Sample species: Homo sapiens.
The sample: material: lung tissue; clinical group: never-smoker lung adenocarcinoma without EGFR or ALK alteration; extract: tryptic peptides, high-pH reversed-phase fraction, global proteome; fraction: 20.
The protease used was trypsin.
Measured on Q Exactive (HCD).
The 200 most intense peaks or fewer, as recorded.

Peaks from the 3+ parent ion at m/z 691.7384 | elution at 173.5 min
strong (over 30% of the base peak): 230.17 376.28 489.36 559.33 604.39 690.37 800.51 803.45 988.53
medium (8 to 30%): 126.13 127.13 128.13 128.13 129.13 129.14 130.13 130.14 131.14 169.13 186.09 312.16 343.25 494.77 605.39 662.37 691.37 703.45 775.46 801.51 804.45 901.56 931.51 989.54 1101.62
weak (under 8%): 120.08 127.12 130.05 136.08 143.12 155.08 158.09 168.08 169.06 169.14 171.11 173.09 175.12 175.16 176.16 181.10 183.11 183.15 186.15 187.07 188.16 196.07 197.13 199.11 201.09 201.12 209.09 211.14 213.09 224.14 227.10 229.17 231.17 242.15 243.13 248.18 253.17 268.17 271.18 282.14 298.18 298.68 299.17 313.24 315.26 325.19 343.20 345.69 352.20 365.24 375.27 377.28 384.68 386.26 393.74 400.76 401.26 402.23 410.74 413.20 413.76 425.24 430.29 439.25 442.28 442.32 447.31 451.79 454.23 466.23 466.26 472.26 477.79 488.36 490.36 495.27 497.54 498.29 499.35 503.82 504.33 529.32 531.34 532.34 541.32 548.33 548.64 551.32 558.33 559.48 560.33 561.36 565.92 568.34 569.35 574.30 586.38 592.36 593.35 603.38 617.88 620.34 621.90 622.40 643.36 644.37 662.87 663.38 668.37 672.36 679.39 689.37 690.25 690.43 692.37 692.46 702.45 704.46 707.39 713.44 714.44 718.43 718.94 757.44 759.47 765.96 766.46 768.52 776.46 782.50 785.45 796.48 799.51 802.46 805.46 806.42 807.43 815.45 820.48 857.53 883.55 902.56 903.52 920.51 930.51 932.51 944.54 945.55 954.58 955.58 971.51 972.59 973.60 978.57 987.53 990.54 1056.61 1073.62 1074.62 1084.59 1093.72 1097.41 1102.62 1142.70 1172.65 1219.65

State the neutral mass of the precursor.
It is 2072.193 Da, since (m/z − 1.00728) × 3 gives that value.

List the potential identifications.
{"[TMT6plex]-ISEMIQGLATPVDLK[TMT6plex]": "99%"}

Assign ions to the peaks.
126.13 -> tag reporter; 127.12 -> tag reporter; 127.13 -> tag reporter; 128.13 -> tag reporter; 128.13 -> tag reporter; 129.13 -> tag reporter; 129.14 -> tag reporter; 130.13 -> tag reporter; 130.14 -> tag reporter; 131.14 -> tag reporter; 143.12 -> GL-CO internal; 155.08 -> AT-H2O internal; 158.09 -> QG-CO internal; 169.13 -> PV-CO internal; 171.11 -> GL internal; 173.09 -> AT internal; 181.10 -> TP-H2O internal; 186.09 -> QG internal; 197.13 -> PV internal; 199.11 -> TP internal; 230.17 -> whole tag; 231.17 -> whole tag isotope; 242.15 -> IQ internal; 298.18 -> TPV internal; 299.17 -> IQG internal; 312.16 -> PVD internal; 315.26 -> a(1); 343.20 -> GLAT internal; 343.25 -> b(1); 376.28 -> y(1); 377.28 -> y(1) isotope; 400.76 -> y(5)^2+; 401.26 -> y(5)^2+ isotope; 413.20 -> TPVD internal; 425.24 -> PVDL internal; 430.29 -> b(2); 442.28 -> y(6)-H2O^2+; 477.79 -> y(7)-H2O^2+; 489.36 -> y(2); 490.36 -> y(2) isotope; 531.34 -> a(3); 532.34 -> a(3) isotope; 541.32 -> b(3)-H2O; 559.33 -> b(3); 560.33 -> b(3) isotope; 586.38 -> y(3)-H2O; 604.39 -> y(3); 605.39 -> y(3) isotope; 672.36 -> b(4)-H2O; 703.45 -> y(4); 704.46 -> y(4) isotope; 775.46 -> a(5); 776.46 -> a(5) isotope; 782.50 -> y(5)-H2O; 785.45 -> b(5)-H2O; 800.51 -> y(5); 801.51 -> y(5) isotope; 803.45 -> b(5); 804.45 -> b(5) isotope; 805.46 -> b(5) 2nd isotope; 883.55 -> y(6)-H2O; 901.56 -> y(6); 902.56 -> y(6) isotope; 903.52 -> a(6); 931.51 -> b(6); 932.51 -> b(6) isotope; 954.58 -> y(7)-H2O; 955.58 -> y(7)-H2O isotope; 971.51 -> b(7)-NH3; 972.59 -> y(7); 973.60 -> y(7) isotope; 988.53 -> b(7); 989.54 -> b(7) isotope; 990.54 -> b(7) 2nd isotope; 1073.62 -> a(8); 1074.62 -> a(8) isotope; 1084.59 -> b(8)-NH3; 1101.62 -> b(8); 1102.62 -> b(8) isotope; 1142.70 -> y(9); 1172.65 -> b(9)

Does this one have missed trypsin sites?
Zero.

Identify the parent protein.
Integrator complex subunit 7 (INTS7, Q9NVH2), residues 180 to 194.

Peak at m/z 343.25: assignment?
Peak m/z 343.25 -> b(1): the first residue (I), charge 1+.